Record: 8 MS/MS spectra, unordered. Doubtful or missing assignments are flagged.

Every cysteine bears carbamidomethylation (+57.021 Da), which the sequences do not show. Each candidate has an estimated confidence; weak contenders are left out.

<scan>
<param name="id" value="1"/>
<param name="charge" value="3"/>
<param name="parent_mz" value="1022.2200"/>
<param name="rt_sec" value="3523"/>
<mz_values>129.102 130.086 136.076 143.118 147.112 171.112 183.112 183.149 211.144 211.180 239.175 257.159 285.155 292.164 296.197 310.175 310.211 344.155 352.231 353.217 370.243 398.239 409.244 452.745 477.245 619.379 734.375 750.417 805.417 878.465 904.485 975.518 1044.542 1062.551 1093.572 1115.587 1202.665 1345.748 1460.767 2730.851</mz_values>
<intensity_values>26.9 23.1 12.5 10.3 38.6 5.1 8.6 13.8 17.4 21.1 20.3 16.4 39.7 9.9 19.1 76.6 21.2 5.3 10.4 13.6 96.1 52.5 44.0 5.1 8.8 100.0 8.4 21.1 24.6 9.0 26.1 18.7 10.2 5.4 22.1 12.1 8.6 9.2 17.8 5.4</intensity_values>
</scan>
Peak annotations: 129.102 = y1-H2O; 130.086 = y1-NH3; 136.076 = imm. Y; 143.118 = a2; 147.112 = y1; 171.112 = b2; 183.149 = internal IP-CO; 211.144 = internal IP; 257.159 = a4; 285.155 = b4; 292.164 = y2-H2O; 310.175 = y2; 310.211 = internal PIV; 344.155 = internal SQQ; 370.243 = a5; 398.239 = b5; 409.244 = y3; 477.245 = internal PPPGQ; 619.379 = y5; 750.417 = y6; 1093.572 = y9
Proposed peptides:
#1 GLGGIPPPGQSGLAVASALVDISQQMPIVYK selected as M+1	high
Calculated monoisotopic mass: 3062.6474 Da

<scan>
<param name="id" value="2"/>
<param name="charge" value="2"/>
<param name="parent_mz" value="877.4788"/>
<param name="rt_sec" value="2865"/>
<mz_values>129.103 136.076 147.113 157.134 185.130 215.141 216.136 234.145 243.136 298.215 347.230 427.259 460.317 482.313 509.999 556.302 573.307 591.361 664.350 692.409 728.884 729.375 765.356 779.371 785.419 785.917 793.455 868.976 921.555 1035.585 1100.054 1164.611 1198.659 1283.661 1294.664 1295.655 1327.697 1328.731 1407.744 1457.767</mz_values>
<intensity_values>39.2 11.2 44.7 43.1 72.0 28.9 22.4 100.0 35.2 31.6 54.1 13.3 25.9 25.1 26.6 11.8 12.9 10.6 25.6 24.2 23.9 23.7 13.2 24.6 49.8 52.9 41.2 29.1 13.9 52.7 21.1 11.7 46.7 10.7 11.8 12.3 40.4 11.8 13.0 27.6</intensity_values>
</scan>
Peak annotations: 129.103 = y1-H2O; 136.076 = imm. Y; 147.113 = y1; 157.134 = a2; 185.130 = b2; 215.141 = internal LE-CO; 216.136 = y2-H2O; 234.145 = y2; 243.136 = internal LE; 298.215 = b3; 347.230 = y3; 427.259 = b4; 460.317 = y4; 556.302 = b5; 573.307 = b10-H2O²⁺; 591.361 = y5; 664.350 = y11²⁺; 692.409 = y6; 728.884 = y12²⁺; 785.419 = y13²⁺; 785.917 = y13²⁺+i; 793.455 = y7; 868.976 = p-NH3²⁺; 921.555 = y8; 1035.585 = y9; 1198.659 = y10; 1294.664 = b11; 1327.697 = y11; 1407.744 = b12
Proposed peptides:
#1 ALLEEYNKTTMLLSK	very high
Calculated monoisotopic mass: 1752.9332 Da

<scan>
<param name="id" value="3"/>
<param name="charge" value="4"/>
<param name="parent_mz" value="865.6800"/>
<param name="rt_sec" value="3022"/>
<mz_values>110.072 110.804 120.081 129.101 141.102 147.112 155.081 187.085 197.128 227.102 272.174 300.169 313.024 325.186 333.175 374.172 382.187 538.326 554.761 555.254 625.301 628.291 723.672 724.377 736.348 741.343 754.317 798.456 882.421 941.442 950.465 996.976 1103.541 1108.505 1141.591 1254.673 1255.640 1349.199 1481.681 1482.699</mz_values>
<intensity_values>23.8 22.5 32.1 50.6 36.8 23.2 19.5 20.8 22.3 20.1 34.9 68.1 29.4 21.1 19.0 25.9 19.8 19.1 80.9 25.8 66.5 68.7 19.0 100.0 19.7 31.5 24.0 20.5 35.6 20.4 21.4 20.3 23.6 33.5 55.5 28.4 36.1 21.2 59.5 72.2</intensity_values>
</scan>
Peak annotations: 110.072 = imm. H; 120.081 = imm. F; 129.101 = y1-H2O; 147.112 = y1; 197.128 = internal PV; 227.102 = internal PE; 272.174 = a2; 300.169 = b2; 325.186 = internal PVQ; 333.175 = y3; 374.172 = internal PEF; 554.761 = y9²⁺; 628.291 = y10²⁺; 724.377 = internal PVQHYV; 741.343 = y12²⁺; 754.317 = y6; 798.456 = b7; 882.421 = y7; 1108.505 = y9; 1141.591 = b10; 1254.673 = b11; 1481.681 = y12
Proposed peptides:
#1 LWEAGKLDLDIPVQHYVPEFPEKEYEGEK selected as M+1	moderate
#2 LWEAGKLDLDIPVQ(deam)HYVPEFPEKEYEGEK	very low
A deamidated peptide is hard to tell from a heavier isotope of the unmodified one.

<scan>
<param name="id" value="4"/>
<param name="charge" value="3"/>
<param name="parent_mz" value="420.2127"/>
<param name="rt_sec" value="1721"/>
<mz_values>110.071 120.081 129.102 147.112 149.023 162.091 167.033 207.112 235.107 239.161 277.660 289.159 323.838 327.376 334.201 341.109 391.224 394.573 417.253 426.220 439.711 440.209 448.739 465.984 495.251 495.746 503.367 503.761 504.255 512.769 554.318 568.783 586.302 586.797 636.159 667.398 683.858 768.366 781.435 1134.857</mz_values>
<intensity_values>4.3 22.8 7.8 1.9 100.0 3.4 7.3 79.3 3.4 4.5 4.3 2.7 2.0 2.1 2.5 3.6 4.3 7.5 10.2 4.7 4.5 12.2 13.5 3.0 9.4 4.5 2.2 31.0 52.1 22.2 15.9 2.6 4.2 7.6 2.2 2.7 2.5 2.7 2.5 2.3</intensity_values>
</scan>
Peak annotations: 110.071 = imm. H; 120.081 = imm. F; 129.102 = y1-H2O; 147.112 = y1; 207.112 = a2; 235.107 = b2; 277.660 = y4²⁺; 334.201 = y5²⁺; 391.224 = y6²⁺; 417.253 = y3; 448.739 = y7²⁺; 503.761 = y8-H2O²⁺; 504.255 = y8-NH3²⁺; 512.769 = y8²⁺; 554.318 = y4; 586.302 = y9²⁺; 667.398 = y5; 781.435 = y6
Proposed peptides:
#1 SFQDNLHNRK	very high
Calculated monoisotopic mass: 1257.6214 Da

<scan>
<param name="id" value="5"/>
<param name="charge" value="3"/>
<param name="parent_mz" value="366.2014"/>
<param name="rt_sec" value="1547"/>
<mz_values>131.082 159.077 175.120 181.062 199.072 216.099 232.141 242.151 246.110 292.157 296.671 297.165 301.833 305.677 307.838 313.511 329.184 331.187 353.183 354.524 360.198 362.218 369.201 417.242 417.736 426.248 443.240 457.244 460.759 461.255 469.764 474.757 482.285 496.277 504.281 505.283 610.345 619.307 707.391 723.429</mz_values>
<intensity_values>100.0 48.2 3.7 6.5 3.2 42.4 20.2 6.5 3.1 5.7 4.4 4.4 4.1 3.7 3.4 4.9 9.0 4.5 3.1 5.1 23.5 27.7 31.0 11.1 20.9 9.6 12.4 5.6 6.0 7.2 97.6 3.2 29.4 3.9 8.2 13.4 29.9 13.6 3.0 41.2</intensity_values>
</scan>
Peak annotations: 131.082 = a2; 159.077 = b2; 175.120 = y1; 216.099 = internal SQ; 232.141 = y2; 242.151 = internal QL; 246.110 = b3; 297.165 = y5-NH3²⁺; 305.677 = y5²⁺; 313.511 = y8³⁺; 329.184 = internal SQL; 360.198 = p-H2O³⁺; 362.218 = y6²⁺; 369.201 = y3; 417.736 = y7-NH3²⁺; 426.248 = y7²⁺; 457.244 = internal SQLQ; 460.759 = y8-H2O²⁺; 461.255 = y8-NH3²⁺; 469.764 = y8²⁺; 482.285 = y4; 496.277 = y9-H2O²⁺; 505.283 = y9²⁺; 610.345 = y5; 723.429 = y6
Proposed peptides:
#1 SASQLQIHGR	very high
Calculated monoisotopic mass: 1095.5785 Da

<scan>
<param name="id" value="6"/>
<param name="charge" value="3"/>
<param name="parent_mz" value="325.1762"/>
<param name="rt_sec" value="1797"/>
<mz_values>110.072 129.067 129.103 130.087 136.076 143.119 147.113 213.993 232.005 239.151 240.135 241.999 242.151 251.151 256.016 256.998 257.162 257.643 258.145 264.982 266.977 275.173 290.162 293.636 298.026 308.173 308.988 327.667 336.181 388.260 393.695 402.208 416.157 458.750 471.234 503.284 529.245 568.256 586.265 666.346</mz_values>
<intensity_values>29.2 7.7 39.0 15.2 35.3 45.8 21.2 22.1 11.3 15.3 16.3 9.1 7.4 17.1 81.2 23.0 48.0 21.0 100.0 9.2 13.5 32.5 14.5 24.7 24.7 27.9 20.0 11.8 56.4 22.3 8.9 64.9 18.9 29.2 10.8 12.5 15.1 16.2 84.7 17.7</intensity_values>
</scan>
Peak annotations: 110.072 = imm. H; 129.103 = y1-H2O; 130.087 = y1-NH3; 136.076 = imm. Y; 143.119 = a2; 147.113 = y1; 242.151 = internal IQ; 251.151 = internal LH; 257.162 = y2-H2O; 258.145 = y2-NH3; 275.173 = y2; 290.162 = b3-H2O; 293.636 = b5²⁺; 308.173 = b3; 388.260 = y3; 393.695 = y6-NH3²⁺; 402.208 = y6²⁺; 416.157 = internal HYD; 458.750 = y7²⁺; 471.234 = b4; 503.284 = y4; 529.245 = internal LHYD; 568.256 = b5-H2O; 586.265 = b5; 666.346 = y5
Proposed peptides:
#1 GLHYDIQK	very high
Calculated monoisotopic mass: 972.5029 Da

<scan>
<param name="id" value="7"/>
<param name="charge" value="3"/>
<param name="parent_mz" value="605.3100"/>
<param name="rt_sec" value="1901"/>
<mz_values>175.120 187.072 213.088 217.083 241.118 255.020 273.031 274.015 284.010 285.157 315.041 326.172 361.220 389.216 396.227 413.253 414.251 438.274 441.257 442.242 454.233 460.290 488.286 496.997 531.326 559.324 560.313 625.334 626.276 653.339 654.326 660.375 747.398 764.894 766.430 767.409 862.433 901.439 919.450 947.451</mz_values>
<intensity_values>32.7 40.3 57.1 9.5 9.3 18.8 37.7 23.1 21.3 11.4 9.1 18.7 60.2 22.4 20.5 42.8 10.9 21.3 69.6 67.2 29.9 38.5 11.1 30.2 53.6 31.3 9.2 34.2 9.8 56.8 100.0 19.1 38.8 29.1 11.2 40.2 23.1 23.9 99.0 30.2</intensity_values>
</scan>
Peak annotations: 175.120 = y1; 187.072 = internal N(deam)A; 213.088 = internal PD; 217.083 = internal SE; 326.172 = internal PDI; 361.220 = y3; 414.251 = a4; 442.242 = b4; 454.233 = internal PDIQ; 460.290 = y4; 531.326 = y5; 626.276 = internal PDIQGD; 654.326 = b6; 660.375 = y6; 747.398 = y7; 767.409 = b7; 862.433 = y8; 901.439 = y9-H2O; 919.450 = y9
Proposed peptides:
#1 RN(deam)AVPDIQGDSEAVSVR	high
#2 RNAVPDIQGDSEAVSVR selected as M+1	very low
A deamidated peptide is hard to tell from a heavier isotope of the unmodified one.
Calculated monoisotopic mass: 1812.8966 Da

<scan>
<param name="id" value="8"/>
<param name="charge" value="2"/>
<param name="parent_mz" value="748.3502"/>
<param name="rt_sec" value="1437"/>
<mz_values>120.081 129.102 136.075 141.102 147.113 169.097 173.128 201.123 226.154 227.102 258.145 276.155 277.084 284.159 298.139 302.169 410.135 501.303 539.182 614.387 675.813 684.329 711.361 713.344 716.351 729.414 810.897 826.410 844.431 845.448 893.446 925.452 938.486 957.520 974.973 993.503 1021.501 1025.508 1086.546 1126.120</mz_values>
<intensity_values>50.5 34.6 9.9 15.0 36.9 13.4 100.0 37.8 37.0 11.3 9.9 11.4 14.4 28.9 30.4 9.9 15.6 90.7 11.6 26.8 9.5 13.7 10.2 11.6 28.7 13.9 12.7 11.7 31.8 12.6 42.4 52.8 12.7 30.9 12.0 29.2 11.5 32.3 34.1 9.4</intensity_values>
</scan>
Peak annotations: 120.081 = imm. F; 129.102 = y1-H2O; 147.113 = y1; 258.145 = y2-H2O; 276.155 = y2; 410.135 = b3; 501.303 = y4; 539.182 = b4; 614.387 = y5; 716.351 = p-CH4SO²⁺; 729.414 = y6; 844.431 = y7; 957.520 = y8
Proposed peptides:
#1 FDM(ox)ELDDLPKEK	very high
Calculated monoisotopic mass: 1494.6912 Da

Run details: The sample material stems from Homo sapiens. Enzymatic digestion was performed using trypsin. Fragmented using HCD.